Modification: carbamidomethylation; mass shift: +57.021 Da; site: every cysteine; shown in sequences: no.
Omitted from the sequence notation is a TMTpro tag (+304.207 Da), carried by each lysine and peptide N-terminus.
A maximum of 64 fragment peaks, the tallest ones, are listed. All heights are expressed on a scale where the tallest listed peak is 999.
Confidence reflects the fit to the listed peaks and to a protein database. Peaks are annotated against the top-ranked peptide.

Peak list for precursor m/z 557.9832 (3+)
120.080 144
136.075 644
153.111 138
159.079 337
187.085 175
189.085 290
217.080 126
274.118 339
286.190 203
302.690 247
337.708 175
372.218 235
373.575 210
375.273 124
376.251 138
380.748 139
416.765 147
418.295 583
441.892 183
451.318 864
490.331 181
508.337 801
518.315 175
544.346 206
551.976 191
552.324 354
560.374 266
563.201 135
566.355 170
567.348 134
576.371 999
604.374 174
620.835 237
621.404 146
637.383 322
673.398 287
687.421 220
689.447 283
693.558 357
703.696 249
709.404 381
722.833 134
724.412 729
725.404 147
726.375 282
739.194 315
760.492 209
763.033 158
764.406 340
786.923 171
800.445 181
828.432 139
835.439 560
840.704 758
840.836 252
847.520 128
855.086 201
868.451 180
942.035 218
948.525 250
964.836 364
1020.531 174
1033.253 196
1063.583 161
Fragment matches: b1 at 418.295 | y1 at 451.318 | y2-18 at 490.331 | y2 at 508.337 | precursor-18(3+) at 551.976 | b2 at 604.374 | y3 at 637.383 | y4 at 724.412 | b3 at 764.406 | b4 at 835.439 | b5 at 948.525
Sequence: LWCALSEGK, high, 99%
Modifications: only the fixed ones; Chemical formula: C63[13C]14H124N14[15N]4O20S; Species: Homo sapiens; Precursor neutral mass: 1670.928 Da; Order not fixed by the main ion series: none

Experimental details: Taxon: Homo sapiens. Recorded for this sample: run type: fraction series; material: spinal cord tissue; extract: high-pH reversed-phase peptide fraction; fraction: 23. Peptides were generated by digestion with trypsin. Data were collected with HCD fragmentation on Orbitrap Astral.